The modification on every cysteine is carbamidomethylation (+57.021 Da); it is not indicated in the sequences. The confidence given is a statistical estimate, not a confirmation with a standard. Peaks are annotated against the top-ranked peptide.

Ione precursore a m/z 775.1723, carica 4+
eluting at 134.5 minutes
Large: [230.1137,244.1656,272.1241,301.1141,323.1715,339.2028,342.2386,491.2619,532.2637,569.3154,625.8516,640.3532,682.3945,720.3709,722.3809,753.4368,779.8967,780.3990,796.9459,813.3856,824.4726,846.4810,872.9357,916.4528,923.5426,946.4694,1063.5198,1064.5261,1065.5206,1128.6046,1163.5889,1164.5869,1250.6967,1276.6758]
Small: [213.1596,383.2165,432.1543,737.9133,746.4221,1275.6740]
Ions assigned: {"y3 +AHR": 383.2165, "y5 +SV": 569.3154, "y6 +A": 640.3532, "y7 +L": 753.4368, "y8 +A": 824.4726, "y9 +V": 923.5426, "y13": 1250.6967, "y13++": 625.8516, "y14++ +I": 682.3945, "y15++ +Q": 746.4221, "y16++ +T": 796.9459, "y17++ +V": 846.4810, "b2 +IV": 213.1596, "b12": 1128.6046, "b13 +F": 1275.6740, "y15-NH3++": 737.9133, "internal PAPG": 323.1715, "internal PAPGPA": 491.2619, "b13 13C": 1276.6758}
Plausible peptides: {"IVPAPGPAPEAQFMVTQIGGNVVALASVAHR": "90%"}
Formula: C139H225N39O39S | Calculated monoisotopic mass: 3096.6543 Da | Precursor mass error: +1.9 ppm | Cleavages seen: 14 of 30 | Source protein: Tudor domain-containing protein (NEMVEDRAFT_v1g248415, A7T0X8) | Residues: 521-551 | Protein's organism: Nematostella vectensis | Observed mass: 3096.660 Da

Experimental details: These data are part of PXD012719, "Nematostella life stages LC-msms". Derived from Nematostella vectensis. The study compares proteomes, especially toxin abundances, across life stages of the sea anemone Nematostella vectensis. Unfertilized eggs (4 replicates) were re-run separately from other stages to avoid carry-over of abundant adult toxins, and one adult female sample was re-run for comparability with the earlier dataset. The proteins had been digested by trypsin. For these measurements the instrument was Q Exactive and fragmentation was done by HCD.